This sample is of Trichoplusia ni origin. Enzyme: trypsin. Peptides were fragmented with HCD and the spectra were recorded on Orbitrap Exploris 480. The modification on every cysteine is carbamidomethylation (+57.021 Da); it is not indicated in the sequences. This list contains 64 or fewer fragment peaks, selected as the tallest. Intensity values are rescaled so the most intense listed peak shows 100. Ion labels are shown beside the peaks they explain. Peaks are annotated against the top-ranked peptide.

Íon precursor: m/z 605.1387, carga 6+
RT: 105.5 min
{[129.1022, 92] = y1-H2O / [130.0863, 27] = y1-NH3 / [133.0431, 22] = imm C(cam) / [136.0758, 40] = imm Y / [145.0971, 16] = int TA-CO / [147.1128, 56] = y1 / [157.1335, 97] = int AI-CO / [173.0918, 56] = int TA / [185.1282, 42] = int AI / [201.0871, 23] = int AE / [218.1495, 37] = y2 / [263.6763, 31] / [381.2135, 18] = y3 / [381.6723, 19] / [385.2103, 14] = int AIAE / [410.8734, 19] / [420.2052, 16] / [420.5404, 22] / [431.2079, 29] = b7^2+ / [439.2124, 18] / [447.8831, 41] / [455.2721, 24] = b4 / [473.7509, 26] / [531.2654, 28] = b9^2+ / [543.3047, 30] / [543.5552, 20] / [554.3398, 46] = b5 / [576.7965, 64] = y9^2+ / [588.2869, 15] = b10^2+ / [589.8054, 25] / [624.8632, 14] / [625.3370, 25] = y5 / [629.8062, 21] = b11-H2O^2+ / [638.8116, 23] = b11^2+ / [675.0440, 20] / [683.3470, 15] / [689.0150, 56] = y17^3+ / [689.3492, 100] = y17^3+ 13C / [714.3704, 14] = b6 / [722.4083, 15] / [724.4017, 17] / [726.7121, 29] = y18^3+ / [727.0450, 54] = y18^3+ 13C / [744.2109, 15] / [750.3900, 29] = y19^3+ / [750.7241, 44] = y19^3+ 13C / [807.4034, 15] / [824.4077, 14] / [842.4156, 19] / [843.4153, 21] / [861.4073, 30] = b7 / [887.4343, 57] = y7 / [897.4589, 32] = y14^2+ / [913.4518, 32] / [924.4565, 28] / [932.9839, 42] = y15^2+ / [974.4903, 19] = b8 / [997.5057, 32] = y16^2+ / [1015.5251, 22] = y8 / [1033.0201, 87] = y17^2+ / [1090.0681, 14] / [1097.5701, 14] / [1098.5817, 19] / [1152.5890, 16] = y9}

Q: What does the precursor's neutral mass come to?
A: Neutral mass: 3624.789 Da; formula: (m/z − 1.00728) × 6.

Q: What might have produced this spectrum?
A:
- VQRAVCM[Oxidation]LSNTTAIAEAWARLDHKFDLMYAK	almost certain, 99%

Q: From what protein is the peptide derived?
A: Tubulin alpha chain (LOC113497986, A0A2H4WW89), residues 371 to 401 (other genes whose proteins hold it: 2).

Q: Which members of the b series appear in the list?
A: b4, b5, b6, b7, b8, b9, b10 and b11.

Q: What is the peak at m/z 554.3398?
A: Identity of m/z 554.3398: b5 - the first 5 residues (VQRAV), charge 1+.